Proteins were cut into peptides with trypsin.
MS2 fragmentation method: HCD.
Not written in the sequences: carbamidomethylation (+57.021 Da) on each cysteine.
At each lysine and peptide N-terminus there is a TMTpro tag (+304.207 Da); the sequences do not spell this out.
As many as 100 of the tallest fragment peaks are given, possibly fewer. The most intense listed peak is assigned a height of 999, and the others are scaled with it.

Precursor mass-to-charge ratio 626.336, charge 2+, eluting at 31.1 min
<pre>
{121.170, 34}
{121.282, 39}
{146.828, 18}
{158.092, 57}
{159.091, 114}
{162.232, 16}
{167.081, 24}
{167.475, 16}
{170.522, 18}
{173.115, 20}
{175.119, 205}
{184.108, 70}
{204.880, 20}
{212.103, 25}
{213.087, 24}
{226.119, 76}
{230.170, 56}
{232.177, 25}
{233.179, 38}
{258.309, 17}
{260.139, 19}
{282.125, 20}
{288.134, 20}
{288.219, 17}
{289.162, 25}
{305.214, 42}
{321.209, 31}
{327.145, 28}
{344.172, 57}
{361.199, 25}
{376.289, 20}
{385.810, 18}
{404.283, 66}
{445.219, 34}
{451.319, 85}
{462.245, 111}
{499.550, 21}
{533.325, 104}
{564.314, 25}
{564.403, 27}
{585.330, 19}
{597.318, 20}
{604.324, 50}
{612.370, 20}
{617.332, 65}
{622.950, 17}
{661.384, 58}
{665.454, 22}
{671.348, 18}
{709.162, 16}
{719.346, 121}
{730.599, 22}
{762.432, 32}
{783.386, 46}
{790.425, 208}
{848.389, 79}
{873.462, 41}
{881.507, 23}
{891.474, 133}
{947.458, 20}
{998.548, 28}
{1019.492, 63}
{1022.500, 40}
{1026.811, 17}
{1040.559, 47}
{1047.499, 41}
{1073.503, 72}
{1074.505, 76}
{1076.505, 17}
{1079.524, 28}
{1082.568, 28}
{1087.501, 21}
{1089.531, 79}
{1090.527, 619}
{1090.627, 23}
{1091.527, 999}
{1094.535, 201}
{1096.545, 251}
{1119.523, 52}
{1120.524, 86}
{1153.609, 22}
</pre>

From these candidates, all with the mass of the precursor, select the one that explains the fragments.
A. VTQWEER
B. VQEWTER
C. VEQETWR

Option C.

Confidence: 0.99
Peak labels: 175.12 (y_1), 361.20 (y_2), 462.25 (y_3), 719.35 (y_5), 848.39 (y_6), 404.28 (b_1), 533.33 (b_2), 661.38 (b_3), 790.43 (b_4), 891.47 (b_5), 158.09 (y_1-NH3), 344.17 (y_2-NH3), 445.22 (y_3-NH3), 873.46 (b_5-H2O), 376.29 (a_1), 762.43 (a_4), 617.33 (p-H2O²⁺), 159.09 (imm W), 305.21 (intact tag)